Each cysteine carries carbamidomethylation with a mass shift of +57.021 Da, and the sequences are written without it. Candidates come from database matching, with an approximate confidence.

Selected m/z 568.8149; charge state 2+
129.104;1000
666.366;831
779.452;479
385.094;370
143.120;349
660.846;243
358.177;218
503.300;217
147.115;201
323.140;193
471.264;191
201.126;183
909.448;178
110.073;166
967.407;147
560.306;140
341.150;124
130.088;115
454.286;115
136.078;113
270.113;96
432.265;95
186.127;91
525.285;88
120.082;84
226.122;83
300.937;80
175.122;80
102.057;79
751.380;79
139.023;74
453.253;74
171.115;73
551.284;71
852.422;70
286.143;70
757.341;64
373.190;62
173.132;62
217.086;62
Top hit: DNKIYAVASR
Conf.: firm, 99%
Modified residues: none
Explained intensity: 36%
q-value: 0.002
Order not fixed by the main ion series: D1-K3, V7-S9
Fragment ions:
129.104;1000 ?
666.366;831 y6
779.452;479 y7
385.094;370 ?
143.120;349 ?
660.846;243 ?
358.177;218 b3
503.300;217 y5
147.115;201 ?
323.140;193 ?
471.264;191 b4
201.126;183 ?
909.448;178 ?
110.073;166 ?
967.407;147 ?
560.306;140 precursor-NH3 2+
341.150;124 b3-NH3
130.088;115 ?
454.286;115 ?
136.078;113 Imm-Y
270.113;96 ?
432.265;95 y4
186.127;91 ?
525.285;88 ?
120.082;84 ?
226.122;83 ?
300.937;80 ?
175.122;80 y1
102.057;79 ?
751.380;79 ?
139.023;74 ?
453.253;74 b4-H2O
171.115;73 ?
551.284;71 ?
852.422;70 ?
286.143;70 ?
757.341;64 ?
373.190;62 ?
173.132;62 ?
217.086;62 ?

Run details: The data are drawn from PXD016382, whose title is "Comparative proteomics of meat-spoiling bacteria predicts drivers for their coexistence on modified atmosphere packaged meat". Sample conditions: material: bacterial cells; medium: meat simulation medium; time: exponential growth phase. Digestion was done with trypsin. Instrument and fragmentation method: Q Exactive HF-X, HCD.